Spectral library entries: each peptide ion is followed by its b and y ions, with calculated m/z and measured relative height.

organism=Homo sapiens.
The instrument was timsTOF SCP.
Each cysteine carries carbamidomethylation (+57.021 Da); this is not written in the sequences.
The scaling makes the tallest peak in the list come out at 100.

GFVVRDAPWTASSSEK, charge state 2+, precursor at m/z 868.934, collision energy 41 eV
450.2195	92	y4
537.2515	77	y5
608.2886	73	y6
674.3621	90	b6
745.3992	100	b7
992.4683	23	y9
1063.5055	70	y10
1200.6160	11	b11
1287.6481	78	b12

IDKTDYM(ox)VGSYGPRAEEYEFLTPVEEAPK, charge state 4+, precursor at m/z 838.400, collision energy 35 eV
385.2082	61	y7^2
769.4091	100	y7
840.9038	52	y14^2
870.4567	49	y8
983.5408	24	y9
1046.4701	58	b18^2
1110.9913	59	b19^2
1130.6093	27	y10
1184.5255	68	b20^2

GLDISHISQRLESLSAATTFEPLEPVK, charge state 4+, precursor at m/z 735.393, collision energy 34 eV
341.7103	100	y6^2
343.2340	39	y3
472.2766	33	y4
479.7658	50	y8^2
486.2558	37	b5
530.2897	55	y9^2
585.3607	29	y5
675.3622	33	b12^2
682.4134	23	y6
718.8782	39	b13^2
775.4203	21	b14^2
811.4560	47	y7
823.4308	36	b8
889.9734	48	b17^2
940.4973	51	b18^2
958.5244	20	y8
991.0211	42	b19^2
1160.6198	24	y10

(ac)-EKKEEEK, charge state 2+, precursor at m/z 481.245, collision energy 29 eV
276.1554	54	y2
405.1980	35	y3
428.2504	51	b3
534.2406	82	y4
557.2930	38	b4
662.3356	100	y5
686.3356	36	b5
815.3781	40	b6

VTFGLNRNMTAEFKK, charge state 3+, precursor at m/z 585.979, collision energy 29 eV
275.2078	44	y2
276.1630	38	y4^2
405.2133	49	b4
422.2762	50	y3
551.3188	41	y4
619.8192	74	y10^2
622.3559	22	y5
632.3402	33	b6
676.3612	60	y11^2
704.8719	71	y12^2
723.4036	51	y6
778.4061	100	y13^2
805.4114	58	b14^2
828.9299	85	y14^2
854.4440	10	y7
902.4843	34	b8
1033.5248	41	b9

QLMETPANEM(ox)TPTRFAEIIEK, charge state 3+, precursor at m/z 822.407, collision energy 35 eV
502.2330	63	b4
502.3235	52	y4
603.2807	27	b5
847.9246	99	y14^2
883.4431	50	y15^2
917.9268	65	b16^2
931.9695	100	y16^2
982.4933	73	y17^2
1047.0146	72	y18^2
1112.5349	98	y19^2

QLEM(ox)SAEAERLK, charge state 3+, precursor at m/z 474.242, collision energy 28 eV
260.1969	55	y2
308.6925	61	y5^2
373.2138	41	y6^2
408.7323	50	y7^2
416.2980	14	y3
452.2484	100	y8^2
525.7661	46	y9^2
545.3406	35	y4
581.2639	26	b10^2
590.2874	51	y10^2
605.2599	49	b5
616.3777	60	y5
745.4203	38	y6
816.4574	32	y7
903.4894	77	y8

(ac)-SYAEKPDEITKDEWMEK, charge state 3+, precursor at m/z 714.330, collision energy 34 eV
276.1554	20	y2
293.1132	47	b2
364.1503	100	b3
407.1959	50	y3
483.2235	82	y7^2
493.1929	56	b4
533.7473	44	y8^2
588.7746	45	b10^2
590.2894	5	y9^2
593.2752	59	y4
654.8107	64	y10^2
710.3356	11	b12^2
722.3178	40	y5
760.8505	69	y12^2
774.8569	55	b13^2
824.8980	83	y13^2
833.3676	20	b7
837.3447	16	y6
867.8965	27	b14^2
889.4193	82	y14^2
924.9379	74	y15^2
933.4167	67	b15^2
962.4102	37	b8
965.4397	22	y7
1066.4874	29	y8
1075.4943	47	b9
1176.5419	6	b10
1308.6140	31	y10
1423.6410	19	y11

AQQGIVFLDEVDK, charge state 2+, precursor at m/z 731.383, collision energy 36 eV
200.1030	39	b2
328.1616	46	b3
385.1830	45	b4
490.2508	68	y4
498.2671	60	b5
597.3355	65	b6
605.2777	98	y5
718.3618	43	y6
744.4039	35	b7
865.4302	100	y7
964.4986	93	y8
1077.5826	45	y9
1134.6041	21	y10
1262.6627	44	y11

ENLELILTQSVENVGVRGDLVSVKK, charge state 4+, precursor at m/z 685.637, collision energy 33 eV
357.1768	71	b3
374.2762	20	y3
486.2195	47	b4
599.3035	43	b5
685.9094	81	y13^2
712.3876	58	b6
750.4307	93	y14^2
799.9648	77	y15^2
825.4716	100	b7
843.4809	71	y16^2
845.5091	86	y8
907.5101	65	y17^2
958.0340	48	y18^2

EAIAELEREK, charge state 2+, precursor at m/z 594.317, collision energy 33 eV
314.1711	38	b3
385.2082	33	b4
432.2565	33	y3
514.2507	33	b5
561.2991	92	y4
627.3348	22	b6
674.3832	93	y5
803.4258	100	y6
874.4629	48	y7
987.5469	30	y8

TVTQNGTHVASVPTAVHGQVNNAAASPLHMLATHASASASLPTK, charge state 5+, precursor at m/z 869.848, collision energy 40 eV
302.1711	75	b3
545.3293	32	y5
646.8333	100	b13^2
703.3985	42	y7
743.3901	41	y15^2
774.4356	40	y8
861.4677	38	y9
916.9880	82	y18^2
932.5048	35	y10
960.5040	43	y19^2
1257.1282	8	b26^2

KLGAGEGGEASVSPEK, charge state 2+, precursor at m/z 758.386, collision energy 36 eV
276.1554	56	y2
373.2082	98	y3
427.2664	54	b5
460.2402	94	y4
556.3090	50	b6
613.3304	36	b7
646.3406	72	y6
717.3777	100	y7
799.3945	30	b9
870.4316	42	b10
957.4636	56	b11
960.4633	77	y10
1056.5320	69	b12
1143.5641	55	b13
1146.5273	40	y12

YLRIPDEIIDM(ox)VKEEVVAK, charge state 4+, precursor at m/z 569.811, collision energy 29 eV
433.2558	38	b3
638.8445	54	y11^2
674.3719	47	y6
758.4196	27	b6
866.4529	100	b14^2
887.4622	25	b7
1000.5462	31	b8